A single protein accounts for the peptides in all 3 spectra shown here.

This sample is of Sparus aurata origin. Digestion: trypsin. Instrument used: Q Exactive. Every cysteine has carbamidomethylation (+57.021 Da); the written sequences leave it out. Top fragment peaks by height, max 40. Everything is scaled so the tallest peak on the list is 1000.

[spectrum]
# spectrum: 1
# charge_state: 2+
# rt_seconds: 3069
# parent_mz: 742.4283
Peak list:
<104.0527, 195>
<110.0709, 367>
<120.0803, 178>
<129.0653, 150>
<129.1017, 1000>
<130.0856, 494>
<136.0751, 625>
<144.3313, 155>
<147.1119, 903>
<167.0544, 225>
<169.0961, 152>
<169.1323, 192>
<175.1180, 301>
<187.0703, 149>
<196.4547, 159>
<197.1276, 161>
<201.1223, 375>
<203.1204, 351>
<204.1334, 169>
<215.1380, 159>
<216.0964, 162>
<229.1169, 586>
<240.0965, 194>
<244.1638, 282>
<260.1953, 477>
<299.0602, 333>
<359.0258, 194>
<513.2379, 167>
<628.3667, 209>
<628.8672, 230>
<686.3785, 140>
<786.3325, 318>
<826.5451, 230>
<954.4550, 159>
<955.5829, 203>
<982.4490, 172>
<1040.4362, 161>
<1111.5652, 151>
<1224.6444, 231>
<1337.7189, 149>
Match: IDATQESRPIILK - secure, 99%
Fragment assignments: y(1)-H2O = 129.1017, y(1) = 147.1119, b(2) = 229.1169, y(1)-NH3 = 130.0856, y(2) = 260.1953, a(2) = 201.1223, b(11) = 1224.6444, y(11)++ 13C = 628.8672, y(7) = 826.5451, y(11)++ = 628.3667, y(8) = 955.5829, b(10) = 1111.5652, b(12) = 1337.7189

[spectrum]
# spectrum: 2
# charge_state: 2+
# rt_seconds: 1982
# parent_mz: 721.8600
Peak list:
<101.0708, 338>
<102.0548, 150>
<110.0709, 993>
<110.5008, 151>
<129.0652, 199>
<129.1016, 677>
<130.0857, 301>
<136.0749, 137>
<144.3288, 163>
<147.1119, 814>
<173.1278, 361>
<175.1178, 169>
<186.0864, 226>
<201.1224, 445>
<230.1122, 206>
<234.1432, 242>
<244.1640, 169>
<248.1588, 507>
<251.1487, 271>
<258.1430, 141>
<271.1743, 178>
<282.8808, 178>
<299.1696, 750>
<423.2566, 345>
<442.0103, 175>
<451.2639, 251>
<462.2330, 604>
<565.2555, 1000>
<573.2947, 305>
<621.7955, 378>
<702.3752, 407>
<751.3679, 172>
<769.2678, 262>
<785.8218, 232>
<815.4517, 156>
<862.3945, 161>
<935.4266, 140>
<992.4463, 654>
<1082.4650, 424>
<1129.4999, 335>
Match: SIIHGDQSEDITK - secure, 99%
Fragment assignments: y(10)++ = 565.2555, imm. H = 110.0709, y(1) = 147.1119, y(1)-H2O = 129.1016, y(9) = 992.4463, y(2) = 248.1588, b(2) = 201.1224, b(10) = 1082.4650, y(11)++ = 621.7955, a(2) = 173.1278, imm. Q = 101.0708, y(10) = 1129.4999, y(1)-NH3 = 130.0857, IH internal = 251.1487, b(4) = 451.2639, b(7) = 751.3679, imm. E = 102.0548, y(8) = 935.4266

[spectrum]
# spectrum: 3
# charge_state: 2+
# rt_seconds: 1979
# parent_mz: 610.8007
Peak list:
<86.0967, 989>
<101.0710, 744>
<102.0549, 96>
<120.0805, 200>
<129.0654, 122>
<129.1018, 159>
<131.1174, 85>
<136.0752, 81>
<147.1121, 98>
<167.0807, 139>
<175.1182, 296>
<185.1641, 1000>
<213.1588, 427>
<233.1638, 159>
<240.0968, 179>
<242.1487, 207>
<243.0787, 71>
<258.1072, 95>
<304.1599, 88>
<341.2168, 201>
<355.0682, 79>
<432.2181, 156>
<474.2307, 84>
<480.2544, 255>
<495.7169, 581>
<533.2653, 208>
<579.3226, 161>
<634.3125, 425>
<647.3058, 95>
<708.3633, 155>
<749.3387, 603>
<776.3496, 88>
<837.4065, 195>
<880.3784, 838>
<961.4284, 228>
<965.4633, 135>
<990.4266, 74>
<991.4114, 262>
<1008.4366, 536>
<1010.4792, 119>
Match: VLQMDTTQER - secure, 99%
Fragment assignments: a(2) = 185.1641, imm. L/I = 86.0967, y(7) = 880.3784, imm. Q = 101.0710, y(6) = 749.3387, y(8)-H2O++ = 495.7169, y(8) = 1008.4366, b(2) = 213.1588, y(5) = 634.3125, y(1) = 175.1182, y(8)-NH3 = 991.4114, y(4) = 533.2653, LQ internal = 242.1487, b(3) = 341.2168, QE-H2O internal = 240.0968, y(3) = 432.2181, imm. E = 102.0549, QE internal = 258.1072, y(2) = 304.1599, y(8)-H2O = 990.4266

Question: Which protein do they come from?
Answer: Crystallin beta-gamma domain containing 1a (crybg1a, A0A671W128).